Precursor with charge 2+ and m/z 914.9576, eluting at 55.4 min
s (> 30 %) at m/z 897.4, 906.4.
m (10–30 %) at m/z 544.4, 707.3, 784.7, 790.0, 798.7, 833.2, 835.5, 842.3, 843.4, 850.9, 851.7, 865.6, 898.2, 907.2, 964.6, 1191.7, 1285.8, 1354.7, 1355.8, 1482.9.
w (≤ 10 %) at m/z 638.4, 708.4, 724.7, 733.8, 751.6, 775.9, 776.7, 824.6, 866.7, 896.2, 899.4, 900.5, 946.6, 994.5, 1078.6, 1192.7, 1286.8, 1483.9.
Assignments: y5 at 638.4, y6 +L at 751.6, y7 +N at 865.6, y8 +E at 994.5, y10 +YK at 1285.8, b4 at 544.4, b5 +Y at 707.3, b6 +K at 835.5, b7 +E at 964.6, b8 +N at 1078.6, b9 +L at 1191.7, b10 +Y at 1354.7, b11 +Q at 1482.9, b12^2 +L at 798.7, b7-18 at 946.6, precursor-18^2 at 906.4, b5 13C at 708.4, y7 13C at 866.7, b9 13C at 1192.7, y10 13C at 1286.8, b10 13C at 1355.8, b11 13C at 1483.9
Putative peptide: REEEYKENLYQLSK
Reliability: high
Could also be: none close
Intensity explained: 57%; Bonds covered: 9 of 13; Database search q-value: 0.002; Protein: Ribosome assembly factor MRT4 (MRT4, P33201); Measured neutral mass: 1827.901 Da

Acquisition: The analysed material came from Saccharomyces cerevisiae. The study looks for older proteins that are asymmetrically kept by budding yeast mother cells during division. Cells were synchronized in G1 with alpha-factor mating pheromone, then grown through one cycle while newly made proteins were labelled with a stable isotope amino acid. Mother and daughter cells were then separated and analysed in three datasets, each split into fractions. Recorded for this sample: material: mother cells; treatment: alpha-factor synchronization; time: one cell cycle after G1 release; fraction: fraction 6. Protease for the digest: trypsin. The peptides were measured on LTQ Orbitrap. Expect fragment mass errors of up to 0.5 m/z.